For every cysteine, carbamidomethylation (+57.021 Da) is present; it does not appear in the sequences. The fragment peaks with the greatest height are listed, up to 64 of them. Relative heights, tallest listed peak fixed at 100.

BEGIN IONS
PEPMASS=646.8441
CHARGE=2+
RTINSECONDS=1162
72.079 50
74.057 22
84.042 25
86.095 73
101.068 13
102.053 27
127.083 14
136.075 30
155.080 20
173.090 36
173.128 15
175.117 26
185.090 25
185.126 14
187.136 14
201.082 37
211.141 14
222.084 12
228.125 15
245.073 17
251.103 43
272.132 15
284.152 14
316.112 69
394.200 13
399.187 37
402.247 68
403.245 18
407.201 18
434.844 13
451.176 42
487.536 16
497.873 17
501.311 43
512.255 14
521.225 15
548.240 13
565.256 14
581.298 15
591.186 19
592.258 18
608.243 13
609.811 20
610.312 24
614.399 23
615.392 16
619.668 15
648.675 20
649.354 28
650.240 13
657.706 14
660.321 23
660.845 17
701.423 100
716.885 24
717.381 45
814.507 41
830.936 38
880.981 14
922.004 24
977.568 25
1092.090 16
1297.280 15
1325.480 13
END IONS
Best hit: AEDYLSLVLNR
Est. probability: 0.99
Next best: none found
Modified residues: none
Formula: C57H93N15O19
Theoretical neutral mass: 1291.6772 Da
Error: -2.8 ppm
Matched intensity: 43%
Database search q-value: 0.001
Termini: one end was not made by the enzyme
Order not shown by the fragments: A1-E2, L9-N10
Ions assigned:
175.117	y1
402.247	y3
501.311	y4
614.399	y5
701.423	y6
814.507	y7
977.568	y8
201.082	b2
316.112	b3
592.258	b5
272.132	y2-NH3
173.090	a2
521.225	EDYL internal
72.079	immonium V
86.095	immonium L/I
102.053	immonium E
136.075	immonium Y

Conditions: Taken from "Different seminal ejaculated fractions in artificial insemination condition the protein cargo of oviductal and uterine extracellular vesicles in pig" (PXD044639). The sample comes from Sus scrofa domesticus. Sows were inseminated with one of three cumulative boar ejaculate fractions (F1 sperm-rich fraction; F2 F1 plus intermediate fraction; F3 F2 plus post-sperm-rich fraction) or left non-inseminated as controls, with five sows per group. Six days later, extracellular vesicles were isolated from oviductal and uterine flushings and their protein cargo was profiled. These runs appear to be oviductal samples, with the four groups coded A–D. Digestion was done with trypsin. Acquired with CID fragmentation.